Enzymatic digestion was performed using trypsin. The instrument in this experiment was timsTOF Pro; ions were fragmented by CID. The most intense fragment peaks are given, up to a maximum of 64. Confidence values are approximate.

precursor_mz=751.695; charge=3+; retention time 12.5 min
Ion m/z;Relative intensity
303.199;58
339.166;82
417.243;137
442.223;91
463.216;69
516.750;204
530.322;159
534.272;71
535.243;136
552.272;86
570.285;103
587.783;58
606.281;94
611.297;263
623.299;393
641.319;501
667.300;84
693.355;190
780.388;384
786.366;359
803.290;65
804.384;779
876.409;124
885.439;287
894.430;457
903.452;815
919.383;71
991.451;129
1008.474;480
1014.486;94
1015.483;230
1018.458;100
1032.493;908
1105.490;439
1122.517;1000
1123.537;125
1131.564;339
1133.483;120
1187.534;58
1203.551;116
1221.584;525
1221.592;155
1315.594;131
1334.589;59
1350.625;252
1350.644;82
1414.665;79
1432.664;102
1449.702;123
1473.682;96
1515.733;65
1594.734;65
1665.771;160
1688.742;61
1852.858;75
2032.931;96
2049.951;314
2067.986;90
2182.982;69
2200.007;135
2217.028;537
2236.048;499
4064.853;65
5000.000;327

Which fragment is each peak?
- 303.199: y3+
- 417.243: y4+
- 530.322: y5+
- 693.355: y6+
- 780.388: y7+
- 894.430: y8+
- 1008.474: y9+
- 1122.517: y10+
- 1221.592: y11+
- 611.297: y11++
- 1350.625: y12+
- 1449.702: y13+
- 2067.986: y19+
- 570.285: b6+
- 641.319: b7+
- 804.384: b8+
- 903.452: b9+
- 1032.493: b10+
- 1131.564: b11+
- 1473.682: b14+
- 2049.951: b19+
- 876.409: y8-H2O+
- 991.451: y9-NH3+
- 1105.490: y10-NH3+
- 667.300: y12-NH3++
- 1432.664: y13-NH3+
- 1594.734: y14-H2O+
- 1665.771: y15-H2O+
- 1852.858: y17-NH3+
- 552.272: b6-H2O+
- 786.366: b8-H2O+
- 885.439: b9-H2O+
- 1014.486: b10-H2O+
- 2032.931: b19-NH3+
- 463.216: int(AYVE)

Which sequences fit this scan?
1) QGPTSVAYVEVNNNSM(diox)LNVGK, good, 90%

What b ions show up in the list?
b6, b7, b8, b9, b10, b11, b14 and b19.

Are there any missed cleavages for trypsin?
No site was missed.

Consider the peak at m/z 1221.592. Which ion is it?
That's y11+ at m/z 1221.592, in other words the last 11 residues (VNNNSMLNVGK), charge 1+.